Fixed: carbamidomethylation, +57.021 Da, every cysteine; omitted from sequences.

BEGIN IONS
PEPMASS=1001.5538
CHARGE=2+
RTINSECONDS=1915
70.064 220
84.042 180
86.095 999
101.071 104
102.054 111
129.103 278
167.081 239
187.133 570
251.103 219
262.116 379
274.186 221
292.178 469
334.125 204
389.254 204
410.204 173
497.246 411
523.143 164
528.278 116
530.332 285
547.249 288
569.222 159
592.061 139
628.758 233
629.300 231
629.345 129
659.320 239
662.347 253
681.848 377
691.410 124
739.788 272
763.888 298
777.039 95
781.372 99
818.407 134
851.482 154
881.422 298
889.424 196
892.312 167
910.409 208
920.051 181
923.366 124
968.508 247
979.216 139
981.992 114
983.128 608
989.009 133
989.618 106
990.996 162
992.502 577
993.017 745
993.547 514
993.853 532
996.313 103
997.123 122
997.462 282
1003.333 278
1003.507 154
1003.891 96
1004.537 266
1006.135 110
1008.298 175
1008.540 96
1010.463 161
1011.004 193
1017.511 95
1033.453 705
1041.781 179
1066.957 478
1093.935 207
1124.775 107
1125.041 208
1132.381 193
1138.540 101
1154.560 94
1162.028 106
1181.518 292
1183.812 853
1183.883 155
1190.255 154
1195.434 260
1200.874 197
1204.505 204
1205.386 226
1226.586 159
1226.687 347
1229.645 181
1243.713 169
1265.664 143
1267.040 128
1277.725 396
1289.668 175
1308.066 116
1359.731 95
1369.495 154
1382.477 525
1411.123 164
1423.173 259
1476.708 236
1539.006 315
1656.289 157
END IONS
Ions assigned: none made
Candidate peptides: unknown
Measured neutral mass: 2001.093 Da

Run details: Proteolysis: trypsin. Fragmentation = CID.